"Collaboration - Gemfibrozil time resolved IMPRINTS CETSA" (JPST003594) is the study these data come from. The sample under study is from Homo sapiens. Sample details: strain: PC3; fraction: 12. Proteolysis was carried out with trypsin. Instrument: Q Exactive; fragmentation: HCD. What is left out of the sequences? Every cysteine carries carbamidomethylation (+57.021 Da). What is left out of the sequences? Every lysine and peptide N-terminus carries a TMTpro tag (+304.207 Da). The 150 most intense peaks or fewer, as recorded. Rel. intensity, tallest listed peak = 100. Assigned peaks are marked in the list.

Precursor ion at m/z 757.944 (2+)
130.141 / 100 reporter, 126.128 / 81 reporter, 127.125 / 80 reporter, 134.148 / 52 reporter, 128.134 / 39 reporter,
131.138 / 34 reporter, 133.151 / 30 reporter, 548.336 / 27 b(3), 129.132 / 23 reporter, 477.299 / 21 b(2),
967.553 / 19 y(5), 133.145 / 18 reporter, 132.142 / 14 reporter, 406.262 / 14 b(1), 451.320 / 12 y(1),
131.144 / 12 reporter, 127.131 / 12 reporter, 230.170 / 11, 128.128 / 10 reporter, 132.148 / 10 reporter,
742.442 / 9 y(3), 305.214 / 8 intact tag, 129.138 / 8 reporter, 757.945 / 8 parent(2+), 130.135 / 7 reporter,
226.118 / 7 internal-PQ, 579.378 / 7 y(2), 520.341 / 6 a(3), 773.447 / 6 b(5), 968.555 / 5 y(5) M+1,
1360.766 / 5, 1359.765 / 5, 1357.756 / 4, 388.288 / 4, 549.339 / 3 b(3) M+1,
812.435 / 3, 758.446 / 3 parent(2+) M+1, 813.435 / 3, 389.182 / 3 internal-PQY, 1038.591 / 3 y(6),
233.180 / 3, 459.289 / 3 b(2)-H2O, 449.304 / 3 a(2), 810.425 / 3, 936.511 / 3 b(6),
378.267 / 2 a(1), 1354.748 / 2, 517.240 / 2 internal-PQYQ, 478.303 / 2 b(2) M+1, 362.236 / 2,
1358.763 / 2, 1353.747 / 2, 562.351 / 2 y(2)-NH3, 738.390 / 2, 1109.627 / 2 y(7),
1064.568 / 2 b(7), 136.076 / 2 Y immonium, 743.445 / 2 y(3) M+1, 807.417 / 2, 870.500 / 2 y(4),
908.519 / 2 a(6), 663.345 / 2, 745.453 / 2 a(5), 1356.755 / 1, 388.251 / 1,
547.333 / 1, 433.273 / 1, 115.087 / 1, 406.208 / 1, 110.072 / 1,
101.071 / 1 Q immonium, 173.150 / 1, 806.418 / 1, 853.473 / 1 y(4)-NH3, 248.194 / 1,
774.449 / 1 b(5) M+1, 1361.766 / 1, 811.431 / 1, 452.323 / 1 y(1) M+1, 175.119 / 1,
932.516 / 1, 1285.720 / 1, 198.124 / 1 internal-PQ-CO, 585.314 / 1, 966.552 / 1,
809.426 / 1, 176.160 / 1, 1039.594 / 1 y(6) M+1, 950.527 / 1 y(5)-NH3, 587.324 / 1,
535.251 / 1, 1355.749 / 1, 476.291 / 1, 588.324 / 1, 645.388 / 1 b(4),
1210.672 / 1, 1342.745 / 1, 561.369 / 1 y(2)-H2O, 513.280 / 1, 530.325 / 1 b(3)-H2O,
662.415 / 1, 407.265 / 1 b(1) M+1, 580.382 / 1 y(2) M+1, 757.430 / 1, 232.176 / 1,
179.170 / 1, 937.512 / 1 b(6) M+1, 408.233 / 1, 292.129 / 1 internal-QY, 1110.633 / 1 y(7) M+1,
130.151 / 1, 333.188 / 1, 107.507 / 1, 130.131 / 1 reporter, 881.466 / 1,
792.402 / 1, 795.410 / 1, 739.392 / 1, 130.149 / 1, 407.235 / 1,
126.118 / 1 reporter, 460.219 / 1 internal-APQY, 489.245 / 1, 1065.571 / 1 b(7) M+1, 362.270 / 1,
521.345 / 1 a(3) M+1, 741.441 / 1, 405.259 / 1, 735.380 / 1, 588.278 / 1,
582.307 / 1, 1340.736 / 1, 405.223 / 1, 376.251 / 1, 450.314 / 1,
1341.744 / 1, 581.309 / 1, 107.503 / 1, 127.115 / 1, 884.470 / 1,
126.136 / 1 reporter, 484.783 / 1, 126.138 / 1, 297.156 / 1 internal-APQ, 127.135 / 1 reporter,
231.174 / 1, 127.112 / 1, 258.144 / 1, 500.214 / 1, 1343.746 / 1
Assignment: TAAPQYQK
ID confidence: 0.99
Modified residues: only the fixed ones; Chemical formula: C56[13C]14H113N13[15N]4O19; Monoisotopic mass: 1513.8750 Da; From protein: N-acetylglucosamine-6-sulfatase (GNS, P15586); Species: Homo sapiens; Precursor neutral mass: 1513.873 Da